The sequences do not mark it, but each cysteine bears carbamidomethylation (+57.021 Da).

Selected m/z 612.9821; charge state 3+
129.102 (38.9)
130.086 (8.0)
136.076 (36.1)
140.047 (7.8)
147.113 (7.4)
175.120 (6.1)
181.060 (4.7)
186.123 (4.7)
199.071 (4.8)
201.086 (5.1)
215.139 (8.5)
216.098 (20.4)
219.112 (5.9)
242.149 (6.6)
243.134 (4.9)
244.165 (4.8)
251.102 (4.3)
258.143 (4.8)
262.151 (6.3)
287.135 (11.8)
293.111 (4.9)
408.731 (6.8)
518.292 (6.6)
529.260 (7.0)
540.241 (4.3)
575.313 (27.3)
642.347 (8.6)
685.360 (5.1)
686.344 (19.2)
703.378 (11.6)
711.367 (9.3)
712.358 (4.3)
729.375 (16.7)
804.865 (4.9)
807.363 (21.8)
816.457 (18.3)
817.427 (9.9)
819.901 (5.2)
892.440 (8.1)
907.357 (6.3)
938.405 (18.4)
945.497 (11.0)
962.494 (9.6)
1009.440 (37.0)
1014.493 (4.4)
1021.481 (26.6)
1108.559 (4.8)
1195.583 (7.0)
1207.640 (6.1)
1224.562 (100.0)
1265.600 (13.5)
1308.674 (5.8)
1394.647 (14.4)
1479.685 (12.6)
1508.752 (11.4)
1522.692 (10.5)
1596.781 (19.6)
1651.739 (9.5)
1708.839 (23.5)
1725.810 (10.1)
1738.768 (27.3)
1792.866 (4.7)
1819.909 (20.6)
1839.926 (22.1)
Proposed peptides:
#1 KAEAELSYELQGNKEK	99%
Modified residues: none | Elemental formula: C79H129N21O29 | Calculated mass: 1835.9265 Da | Mass error: -1.1 ppm | Matched intensity: 39% | Backbone bonds with an ion: 11 of 15 | Measured neutral mass: 1835.924 Da
Identified fragments: y1+ at 147.113; y4+ at 518.292; y5+ at 575.313; y6+ at 703.378; y7+ at 816.457; y7++ at 408.731; y8+ at 945.497; y9+ at 1108.559; y10+ at 1195.583; y11+ at 1308.674; y13+ at 1508.752; y15+ at 1708.839; b5+ at 529.260; b6+ at 642.347; b7+ at 729.375; b8+ at 892.440; b9+ at 1021.481; y1-H2O+ at 129.102; y1-NH3+ at 130.086; y2-H2O+ at 258.143; y6-H2O+ at 685.360; y6-NH3+ at 686.344; b7-H2O+ at 711.367; immonium Y at 136.076

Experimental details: The sample derives from Nematostella vectensis. The enzyme used for digestion was trypsin. Acquisition was done on Q Exactive. These are deconvoluted peaks, so an ion of higher charge, the precursor included, can appear at its 1+ m/z.